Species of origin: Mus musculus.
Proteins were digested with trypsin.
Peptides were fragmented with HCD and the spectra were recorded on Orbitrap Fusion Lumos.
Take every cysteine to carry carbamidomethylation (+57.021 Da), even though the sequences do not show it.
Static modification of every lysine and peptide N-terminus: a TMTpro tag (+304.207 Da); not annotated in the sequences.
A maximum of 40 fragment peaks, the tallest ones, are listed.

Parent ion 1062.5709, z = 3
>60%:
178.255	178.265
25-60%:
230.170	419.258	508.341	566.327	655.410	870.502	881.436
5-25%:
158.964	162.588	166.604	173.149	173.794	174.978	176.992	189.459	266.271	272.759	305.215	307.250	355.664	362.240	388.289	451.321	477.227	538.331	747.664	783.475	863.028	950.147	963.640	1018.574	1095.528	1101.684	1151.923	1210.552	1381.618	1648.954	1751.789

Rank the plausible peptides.
#1 NFGEEVDDGNLKELFSQFGK (99%)

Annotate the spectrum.
451.321  y(1)
508.341  y(2)
655.410  y(3)
783.475  y(4)
870.502  y(5)
419.258  b(1)
566.327  b(2)
881.436  b(5)
1095.528  b(7)
1210.552  b(8)
1381.618  b(10)
538.331  a(2)
305.215  whole tag